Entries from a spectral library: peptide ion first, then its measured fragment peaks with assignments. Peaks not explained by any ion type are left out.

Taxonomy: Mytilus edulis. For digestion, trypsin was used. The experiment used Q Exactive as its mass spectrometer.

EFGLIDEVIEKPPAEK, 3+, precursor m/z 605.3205
[
129.102 [15] y1-H2O
130.086 [7] y1-NH3
147.112 [14] y1
249.123 [29] a2
258.144 [7] y2-H2O
259.107 [22] b2-H2O
358.160 [23] IDE internal
444.245 [15] y4
457.228 [13] IDEV internal
505.796 [10] y9(2+)
523.286 [17] y5-H2O
541.296 [100] y5
570.315 [10] y10(2+)
627.833 [12] y11(2+)
669.390 [28] y6
684.368 [13] y12(2+)
780.425 [6] y7-H2O
798.431 [32] y7
911.516 [41] y8
1010.585 [11] y9
1254.652 [10] y11
]
Posterior probability: 90%